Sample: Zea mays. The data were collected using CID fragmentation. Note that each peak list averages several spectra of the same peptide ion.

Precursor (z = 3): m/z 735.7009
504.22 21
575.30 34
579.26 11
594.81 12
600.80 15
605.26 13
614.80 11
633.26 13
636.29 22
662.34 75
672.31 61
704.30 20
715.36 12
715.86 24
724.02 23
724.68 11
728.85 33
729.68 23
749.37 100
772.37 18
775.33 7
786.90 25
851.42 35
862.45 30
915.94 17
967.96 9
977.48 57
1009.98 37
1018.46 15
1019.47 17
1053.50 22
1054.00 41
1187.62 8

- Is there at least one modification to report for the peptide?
  No, none to report.

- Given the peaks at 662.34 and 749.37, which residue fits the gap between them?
  Difference 87.03, in line with serine (S) (residue mass 87.03).

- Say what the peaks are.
  749.37 (y8); 662.34 (y7); 672.31 (b13(2+)); 977.48 (y10); 1054.00 (y21(2+) 13C); 1009.98 (y20(2+)); 851.42 (y17(2+)); 575.30 (y6); 728.85 (b14(2+)); 862.45 (y9); 786.90 (y16(2+)); 715.86 (y14(2+)); 729.68 (precursor-18(3+)); 1053.50 (y21(2+)); 504.22 (b5); 704.30 (b7); 772.37 (b15(2+)); 915.94 (y18(2+)); 1019.47 (b10 13C); 1018.46 (b10); 605.26 (a6); 633.26 (b6); 614.80 (b12(2+)); 1187.62 (y12); 775.33 (b8)

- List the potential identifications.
  VSSTEEAAKDPLDLSSGSNLGK
Conf.: almost certain
Alternatives: n/a

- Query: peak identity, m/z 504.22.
  Identity of m/z 504.22: b5 - the first 5 residues (VSSTE), charge 1+.

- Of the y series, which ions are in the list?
  y6, y7, y8, y9, y10, y12, y14, y16, y17, y18, y20 and y21.

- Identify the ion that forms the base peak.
  That's y8 at m/z 749.37, in other words the last 8 residues (SSGSNLGK), charge 1+.

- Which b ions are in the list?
  b5, b6, b7, b8, b10, b12, b13, b14 and b15.